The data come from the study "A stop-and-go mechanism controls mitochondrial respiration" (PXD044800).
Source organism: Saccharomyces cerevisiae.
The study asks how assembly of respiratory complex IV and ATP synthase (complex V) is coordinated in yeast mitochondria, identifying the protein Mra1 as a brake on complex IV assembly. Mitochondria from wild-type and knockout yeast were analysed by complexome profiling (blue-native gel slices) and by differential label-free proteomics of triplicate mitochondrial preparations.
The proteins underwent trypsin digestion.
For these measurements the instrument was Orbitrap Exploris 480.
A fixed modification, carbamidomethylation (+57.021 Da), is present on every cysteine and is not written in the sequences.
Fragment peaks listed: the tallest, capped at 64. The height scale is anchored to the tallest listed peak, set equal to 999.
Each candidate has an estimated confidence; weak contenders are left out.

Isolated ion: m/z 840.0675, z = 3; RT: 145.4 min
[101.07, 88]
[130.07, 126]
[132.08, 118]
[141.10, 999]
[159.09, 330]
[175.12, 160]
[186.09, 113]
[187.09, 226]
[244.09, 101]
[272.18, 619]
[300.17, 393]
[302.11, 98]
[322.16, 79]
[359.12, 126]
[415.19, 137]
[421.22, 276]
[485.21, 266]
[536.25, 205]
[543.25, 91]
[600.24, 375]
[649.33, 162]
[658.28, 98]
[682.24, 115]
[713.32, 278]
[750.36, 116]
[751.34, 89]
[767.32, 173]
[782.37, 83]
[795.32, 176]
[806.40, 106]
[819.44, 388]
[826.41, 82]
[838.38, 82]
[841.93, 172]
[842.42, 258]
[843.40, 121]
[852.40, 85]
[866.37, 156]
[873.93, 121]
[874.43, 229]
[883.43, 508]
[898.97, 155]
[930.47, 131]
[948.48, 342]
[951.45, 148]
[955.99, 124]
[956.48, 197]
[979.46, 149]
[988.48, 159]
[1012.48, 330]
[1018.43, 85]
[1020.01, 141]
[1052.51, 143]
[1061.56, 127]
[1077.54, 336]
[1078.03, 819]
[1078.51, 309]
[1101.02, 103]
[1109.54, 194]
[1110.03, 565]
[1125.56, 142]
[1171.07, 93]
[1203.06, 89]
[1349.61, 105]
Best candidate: no peptide assigned